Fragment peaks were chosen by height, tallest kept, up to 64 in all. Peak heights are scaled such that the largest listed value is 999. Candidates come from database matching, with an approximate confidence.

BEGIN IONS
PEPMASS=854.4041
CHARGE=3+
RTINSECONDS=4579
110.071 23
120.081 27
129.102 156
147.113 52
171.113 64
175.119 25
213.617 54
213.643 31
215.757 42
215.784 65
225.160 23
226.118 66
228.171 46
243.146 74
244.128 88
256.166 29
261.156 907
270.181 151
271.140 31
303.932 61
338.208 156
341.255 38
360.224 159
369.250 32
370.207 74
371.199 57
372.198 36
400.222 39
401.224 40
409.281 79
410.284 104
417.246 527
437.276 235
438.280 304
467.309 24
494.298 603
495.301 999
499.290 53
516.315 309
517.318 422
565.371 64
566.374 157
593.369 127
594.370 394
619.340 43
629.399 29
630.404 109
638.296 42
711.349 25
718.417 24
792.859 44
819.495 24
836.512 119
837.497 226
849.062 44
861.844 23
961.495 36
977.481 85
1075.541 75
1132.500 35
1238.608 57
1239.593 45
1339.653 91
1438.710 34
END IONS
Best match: GASSVHC[Carbamidomethyl]QSLNKWEPELPSC[Carbamidomethyl]FK
Estimated confidence: uncertain
Peak annotations:
  110.071 imm(H)
  120.081 imm(F)
  129.102 y1-18
  147.113 y1
  638.296 y5
  792.859 b14(2+)
  977.481 y8

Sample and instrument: Species: Mus musculus. Experimental condition: genotype: wild type; health: healthy. Proteolytic enzyme: trypsin. Fragment spectra were generated by HCD and measured on Q Exactive HF-X.